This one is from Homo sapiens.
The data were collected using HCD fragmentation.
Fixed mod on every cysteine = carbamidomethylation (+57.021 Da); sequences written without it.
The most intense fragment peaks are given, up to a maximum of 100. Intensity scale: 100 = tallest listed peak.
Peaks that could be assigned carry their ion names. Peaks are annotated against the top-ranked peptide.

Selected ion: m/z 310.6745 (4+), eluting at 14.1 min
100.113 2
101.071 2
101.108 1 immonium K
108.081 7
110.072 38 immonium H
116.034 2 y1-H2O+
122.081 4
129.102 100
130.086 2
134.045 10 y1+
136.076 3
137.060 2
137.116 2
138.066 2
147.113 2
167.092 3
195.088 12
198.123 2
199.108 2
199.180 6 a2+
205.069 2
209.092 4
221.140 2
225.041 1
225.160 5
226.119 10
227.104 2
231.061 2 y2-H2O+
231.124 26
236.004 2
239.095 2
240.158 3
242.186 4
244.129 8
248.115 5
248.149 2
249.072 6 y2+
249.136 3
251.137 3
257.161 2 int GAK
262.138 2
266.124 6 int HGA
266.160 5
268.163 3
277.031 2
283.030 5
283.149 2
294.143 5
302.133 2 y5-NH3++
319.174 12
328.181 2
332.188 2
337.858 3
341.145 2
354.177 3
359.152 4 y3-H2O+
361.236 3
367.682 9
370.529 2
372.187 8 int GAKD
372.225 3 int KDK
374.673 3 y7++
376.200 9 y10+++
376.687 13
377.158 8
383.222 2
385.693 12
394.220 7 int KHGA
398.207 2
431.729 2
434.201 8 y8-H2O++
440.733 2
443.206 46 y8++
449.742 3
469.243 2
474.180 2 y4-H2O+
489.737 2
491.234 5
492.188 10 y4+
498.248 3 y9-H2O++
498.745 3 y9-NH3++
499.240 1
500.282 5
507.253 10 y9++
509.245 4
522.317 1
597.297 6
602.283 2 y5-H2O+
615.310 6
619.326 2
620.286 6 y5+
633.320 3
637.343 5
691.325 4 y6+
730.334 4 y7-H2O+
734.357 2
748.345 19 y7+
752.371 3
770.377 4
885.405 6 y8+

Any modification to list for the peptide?
No.

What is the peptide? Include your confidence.
- ILKHGAKDKDD (0.99)

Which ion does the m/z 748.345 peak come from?
Ion y7+ is the peak at m/z 748.345: the last 7 residues (GAKDKDD), charge 1+.

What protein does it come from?
Myosin regulatory light polypeptide 9 (MYL9, P24844), residues 162 to 172; number of other genes with the same peptide: 2.

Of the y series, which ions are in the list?
y1, y2, y4, y5, y6, y7, y8, y9 and y10.